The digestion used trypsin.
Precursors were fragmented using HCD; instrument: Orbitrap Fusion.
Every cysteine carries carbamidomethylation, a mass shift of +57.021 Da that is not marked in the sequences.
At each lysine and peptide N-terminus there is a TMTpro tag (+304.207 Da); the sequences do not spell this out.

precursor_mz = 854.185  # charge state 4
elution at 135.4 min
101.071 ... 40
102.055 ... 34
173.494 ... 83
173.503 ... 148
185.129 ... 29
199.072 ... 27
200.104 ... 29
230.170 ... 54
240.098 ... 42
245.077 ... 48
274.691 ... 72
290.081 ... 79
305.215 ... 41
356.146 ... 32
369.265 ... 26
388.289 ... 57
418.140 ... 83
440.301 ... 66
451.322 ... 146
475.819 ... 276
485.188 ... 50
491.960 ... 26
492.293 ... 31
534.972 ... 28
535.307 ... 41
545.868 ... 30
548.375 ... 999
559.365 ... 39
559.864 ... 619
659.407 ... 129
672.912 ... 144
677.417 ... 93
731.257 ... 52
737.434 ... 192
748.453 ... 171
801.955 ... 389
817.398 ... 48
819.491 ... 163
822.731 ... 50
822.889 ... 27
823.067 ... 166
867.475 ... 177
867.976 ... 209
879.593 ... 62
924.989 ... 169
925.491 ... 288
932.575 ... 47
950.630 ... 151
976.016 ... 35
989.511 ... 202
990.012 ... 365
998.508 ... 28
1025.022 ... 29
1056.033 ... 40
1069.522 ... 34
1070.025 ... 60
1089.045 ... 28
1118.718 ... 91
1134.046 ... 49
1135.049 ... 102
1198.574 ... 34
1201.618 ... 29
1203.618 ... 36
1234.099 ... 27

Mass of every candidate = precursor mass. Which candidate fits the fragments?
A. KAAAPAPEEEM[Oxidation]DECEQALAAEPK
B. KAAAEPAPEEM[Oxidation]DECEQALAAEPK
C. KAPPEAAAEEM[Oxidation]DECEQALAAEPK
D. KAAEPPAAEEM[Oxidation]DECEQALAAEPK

KAAAPAPEEEM[Oxidation]DECEQALAAEPK, candidate A. The counts of b and y ions that match are 17 for A, 15 for B, 11 for C and 13 for D.

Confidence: very likely, 90%
Marked peaks: {"y1": 451.322, "y2": 548.375, "y2++": 274.691, "y3": 677.417, "y4": 748.453, "y5": 819.491, "y6": 932.575, "b1++": 369.265, "b3": 879.593, "b3++": 440.301, "b4": 950.630, "b4++": 475.819, "b6": 1118.718, "b6++": 559.864, "b8++": 672.912, "b9++": 737.434, "b10++": 801.955, "y3-H2O": 659.407, "internal-AL": 185.129, "internal-QA": 200.104, "internal-DE": 245.077, "internal-EC": 290.081, "internal-PEE": 356.146, "internal-CEQ": 418.140, "internal-PEEE": 485.188, "Imm-Q": 101.071, "Imm-E": 102.055, "intact tag": 305.215}